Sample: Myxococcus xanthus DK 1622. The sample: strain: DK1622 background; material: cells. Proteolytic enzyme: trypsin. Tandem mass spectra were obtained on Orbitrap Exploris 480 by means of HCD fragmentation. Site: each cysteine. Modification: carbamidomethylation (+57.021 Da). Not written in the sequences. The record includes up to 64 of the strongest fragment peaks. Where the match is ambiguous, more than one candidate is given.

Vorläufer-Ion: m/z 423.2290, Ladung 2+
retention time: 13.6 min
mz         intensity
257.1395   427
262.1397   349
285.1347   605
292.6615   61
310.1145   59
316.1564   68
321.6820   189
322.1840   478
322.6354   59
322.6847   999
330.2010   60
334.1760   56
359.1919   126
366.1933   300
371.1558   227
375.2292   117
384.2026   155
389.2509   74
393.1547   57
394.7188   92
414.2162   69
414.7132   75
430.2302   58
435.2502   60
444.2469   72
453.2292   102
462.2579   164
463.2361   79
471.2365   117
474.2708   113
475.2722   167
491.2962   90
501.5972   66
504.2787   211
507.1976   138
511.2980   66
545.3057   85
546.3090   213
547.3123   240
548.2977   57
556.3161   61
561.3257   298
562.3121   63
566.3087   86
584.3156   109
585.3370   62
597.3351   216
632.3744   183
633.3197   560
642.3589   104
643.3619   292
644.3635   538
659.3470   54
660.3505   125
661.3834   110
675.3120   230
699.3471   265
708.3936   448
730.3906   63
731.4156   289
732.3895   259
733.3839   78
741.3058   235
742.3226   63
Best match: HFVSLDK (prob. 0.99)
Modified residues: none
Calculated monoisotopic mass: 844.4443 Da
Matched intensity: 33%
Bond coverage: 6 of 6
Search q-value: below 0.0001
Protein: L-serine dehydratase (sdaA, Q1CZ56)
Species: Myxococcus xanthus
Measured neutral mass: 844.443 Da
Order not fixed by the main ion series: none
Peak assignments:
y2+: 262.1397
y3+: 375.2292
y4+: 462.2579
y5+: 561.3257
y6+: 708.3936
b2+: 285.1347
b3+: 384.2026
b4+: 471.2365
b5+: 584.3156
b5++: 292.6615
b6+: 699.3471
y4-H2O+: 444.2469
b3-H2O+: 366.1933
b4-H2O+: 453.2292
b5-H2O+: 566.3087
a2+: 257.1395
prec-NH3++: 414.7132
int. FVS: 334.1760